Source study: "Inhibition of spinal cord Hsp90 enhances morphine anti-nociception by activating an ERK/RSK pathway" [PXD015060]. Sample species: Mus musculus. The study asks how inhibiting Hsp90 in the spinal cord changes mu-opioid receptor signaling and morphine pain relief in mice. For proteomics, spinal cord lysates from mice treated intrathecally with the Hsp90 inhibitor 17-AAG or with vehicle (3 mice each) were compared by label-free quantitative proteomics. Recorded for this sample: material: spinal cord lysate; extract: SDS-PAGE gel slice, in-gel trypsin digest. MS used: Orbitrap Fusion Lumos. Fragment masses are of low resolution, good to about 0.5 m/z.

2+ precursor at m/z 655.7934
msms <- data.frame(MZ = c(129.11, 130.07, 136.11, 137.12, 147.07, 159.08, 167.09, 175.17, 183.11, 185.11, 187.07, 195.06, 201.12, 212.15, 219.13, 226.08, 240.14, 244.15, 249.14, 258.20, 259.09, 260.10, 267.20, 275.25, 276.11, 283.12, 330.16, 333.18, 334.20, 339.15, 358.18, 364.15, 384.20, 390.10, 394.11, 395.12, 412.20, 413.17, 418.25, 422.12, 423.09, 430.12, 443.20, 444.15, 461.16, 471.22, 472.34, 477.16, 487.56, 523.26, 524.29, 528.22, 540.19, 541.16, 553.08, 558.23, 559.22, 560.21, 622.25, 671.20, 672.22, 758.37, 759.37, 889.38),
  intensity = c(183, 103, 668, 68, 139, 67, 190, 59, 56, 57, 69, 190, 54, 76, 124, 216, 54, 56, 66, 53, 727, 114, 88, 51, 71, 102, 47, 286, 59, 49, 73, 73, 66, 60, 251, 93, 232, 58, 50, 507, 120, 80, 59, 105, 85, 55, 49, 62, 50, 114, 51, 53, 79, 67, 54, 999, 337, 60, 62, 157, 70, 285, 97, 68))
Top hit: [Ammonia-loss]-QM[Oxidation]YMSLPQGEK [secure]
Modifications: ammonia loss on the N-terminus and oxidation on M2
Chemical formula: C56H87N13O19S2
Calculated mass: 1309.5683 Da
Precursor error: +3.0 ppm
Explained intensity: 62%
Bond coverage: 9 of 10
Protein: Glutamine synthetase (Glul, P15105)
Location: 15-25
Organism: Mus musculus
Peak annotations:
| m/z | ion |
|---|---|
| 129.11 | y1-H2O |
| 136.11 | immonium Y |
| 147.07 | y1 |
| 258.20 | y2-H2O |
| 259.09 | b2 |
| 276.11 | y2 |
| 333.18 | y3 |
| 394.11 | a3 |
| 422.12 | b3 |
| 423.09 | b3+i |
| 443.20 | y4-H2O |
| 444.15 | y4-NH3 |
| 461.16 | y4 |
| 540.19 | y5-H2O |
| 553.08 | b4 |
| 558.23 | y5 |
| 559.22 | y5+i |
| 622.25 | b5-H2O |
| 671.20 | y6 |
| 672.22 | y6+i |
| 758.37 | y7 |
| 759.37 | y7+i |
| 889.38 | y8 |